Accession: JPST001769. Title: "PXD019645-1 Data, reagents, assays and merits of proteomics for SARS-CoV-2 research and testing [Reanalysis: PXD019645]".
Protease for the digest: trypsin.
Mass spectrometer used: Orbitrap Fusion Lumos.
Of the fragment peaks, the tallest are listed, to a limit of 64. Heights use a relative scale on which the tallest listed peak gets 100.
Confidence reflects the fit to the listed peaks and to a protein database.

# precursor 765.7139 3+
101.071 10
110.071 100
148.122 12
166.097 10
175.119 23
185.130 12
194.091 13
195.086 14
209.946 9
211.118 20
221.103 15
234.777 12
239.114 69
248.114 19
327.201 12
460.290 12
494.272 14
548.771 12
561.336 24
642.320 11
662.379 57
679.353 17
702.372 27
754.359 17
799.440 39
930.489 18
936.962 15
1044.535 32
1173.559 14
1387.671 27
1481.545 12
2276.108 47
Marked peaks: imm. Q 101.071 | imm. H 110.071 | y1 175.119 | int AL 185.130 | a2 211.118 | b2-H2O 221.103 | b2 239.114 | int ALAA 327.201 | y4 460.290 | b5 494.272 | y5 561.336 | y11-NH3 2+ 642.320 | y6 662.379 | b7 679.353 | y7 799.440 | y8 930.489 | y17 2+ 936.962 | y9 1044.535 | y12 1387.671
Potential peptides:
  HTALAANTQSQQNMHTTTLAR - confident, 99%
Modified residues: none | Formula: C93H155N33O33S | Calculated mass: 2294.1186 Da | Precursor mass error: +0.6 ppm | Share of listed intensity explained: 71% | Backbone bonds with an ion: 12 of 20 | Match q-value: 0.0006 | Observed mass: 2294.120 Da | Stretches of unproven order: H1-T2, A3-L4, A6-N7, T8-Q9, S10-Q12, T18-A20